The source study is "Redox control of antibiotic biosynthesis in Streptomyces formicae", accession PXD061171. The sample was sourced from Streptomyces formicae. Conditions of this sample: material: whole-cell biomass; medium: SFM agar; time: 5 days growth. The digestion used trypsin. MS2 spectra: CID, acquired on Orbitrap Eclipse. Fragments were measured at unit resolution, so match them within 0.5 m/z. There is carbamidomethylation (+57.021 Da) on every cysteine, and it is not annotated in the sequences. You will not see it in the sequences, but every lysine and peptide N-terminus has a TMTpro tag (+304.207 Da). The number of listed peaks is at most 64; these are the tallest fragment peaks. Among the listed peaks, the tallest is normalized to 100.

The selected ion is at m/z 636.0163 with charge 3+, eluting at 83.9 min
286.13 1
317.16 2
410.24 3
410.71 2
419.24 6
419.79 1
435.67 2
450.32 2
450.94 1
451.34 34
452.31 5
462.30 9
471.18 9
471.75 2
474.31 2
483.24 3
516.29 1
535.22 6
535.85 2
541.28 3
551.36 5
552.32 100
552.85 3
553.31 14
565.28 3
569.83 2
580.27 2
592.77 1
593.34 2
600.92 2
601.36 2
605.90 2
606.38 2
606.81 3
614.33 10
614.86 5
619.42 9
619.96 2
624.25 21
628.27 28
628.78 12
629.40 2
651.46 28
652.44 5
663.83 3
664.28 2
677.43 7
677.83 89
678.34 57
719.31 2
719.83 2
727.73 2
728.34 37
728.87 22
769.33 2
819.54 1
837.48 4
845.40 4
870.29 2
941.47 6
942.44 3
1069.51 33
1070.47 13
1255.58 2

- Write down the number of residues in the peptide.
  Its length is 10 residues.

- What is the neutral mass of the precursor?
  By the relation M = (m/z − 1.00728) × 3, M is 1905.027 Da.

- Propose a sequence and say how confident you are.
  1) YWDTAQWVTK | confident

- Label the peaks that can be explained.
  552.32 (y2), 677.83 (b8^2), 728.34 (b9^2), 451.34 (y1), 1069.51 (b6), 628.27 (b7^2), 651.46 (y3), 1070.47 (b6 isotope), 462.30 (b5-H2O^2), 471.18 (b5^2), 619.42 (b7-H2O^2), 419.24 (y4^2), 535.22 (b6^2), 941.47 (b5), 652.44 (y3 isotope), 452.31 (y1 isotope), 837.48 (y4), 483.24 (y5^2), 942.44 (b5 isotope), 1255.58 (b7)

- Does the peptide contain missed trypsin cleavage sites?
  No, none.

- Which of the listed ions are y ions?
  y1, y2, y3, y4 and y5.

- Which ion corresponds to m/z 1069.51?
  You are looking at b6 at m/z 1069.51, which corresponds to the first 6 residues (YWDTAQ), charge 1+.